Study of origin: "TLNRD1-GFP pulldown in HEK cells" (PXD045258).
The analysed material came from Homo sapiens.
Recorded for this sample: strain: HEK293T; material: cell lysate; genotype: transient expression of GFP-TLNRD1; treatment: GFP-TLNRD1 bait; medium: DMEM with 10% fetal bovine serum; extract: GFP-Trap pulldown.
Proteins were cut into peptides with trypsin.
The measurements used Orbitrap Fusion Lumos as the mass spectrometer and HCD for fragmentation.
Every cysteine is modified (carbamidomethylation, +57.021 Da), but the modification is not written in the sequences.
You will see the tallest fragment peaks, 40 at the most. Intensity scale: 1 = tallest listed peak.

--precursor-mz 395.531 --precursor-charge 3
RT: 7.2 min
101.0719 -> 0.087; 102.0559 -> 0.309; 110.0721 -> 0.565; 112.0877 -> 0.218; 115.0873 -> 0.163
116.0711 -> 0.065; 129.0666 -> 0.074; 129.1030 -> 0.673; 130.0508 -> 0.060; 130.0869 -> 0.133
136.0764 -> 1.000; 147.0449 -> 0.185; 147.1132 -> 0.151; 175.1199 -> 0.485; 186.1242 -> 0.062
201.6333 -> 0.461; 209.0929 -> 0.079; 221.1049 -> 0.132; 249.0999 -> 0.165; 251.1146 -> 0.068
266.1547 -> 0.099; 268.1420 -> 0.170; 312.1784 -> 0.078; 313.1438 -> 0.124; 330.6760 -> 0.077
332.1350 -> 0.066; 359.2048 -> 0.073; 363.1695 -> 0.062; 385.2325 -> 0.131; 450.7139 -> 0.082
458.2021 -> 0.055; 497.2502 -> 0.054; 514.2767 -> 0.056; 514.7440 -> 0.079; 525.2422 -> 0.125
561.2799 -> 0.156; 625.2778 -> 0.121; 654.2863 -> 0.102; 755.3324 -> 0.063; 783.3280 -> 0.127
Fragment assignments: y1 at 175.12; y3 2+ at 201.63; y4 2+ at 266.15; y5 2+ at 330.68; b2 at 268.14; b4 at 525.24; b5 at 654.29; b6 at 783.33; y3-NH3 at 385.23; y4-NH3 at 514.28; y7-NH3 2+ at 450.71; b2-NH3 at 251.11; a4 at 497.25; a6 at 755.33; Q immonium at 101.07; E immonium at 102.06; R-NH3 immonium at 112.09
Proposed sequence: (pyro)-QRQEEEARR, probability 0.99
Modifications: cyclisation to pyroglutamate on the N-terminus; Chemical formula: C46H77N19O18; Bonds covered: 5 of 8; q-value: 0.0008; Protein match: 26S proteasome non-ATPase regulatory subunit 4 (PSMD4, P55036); Protein's organism: Homo sapiens; Observed mass: 1183.571 Da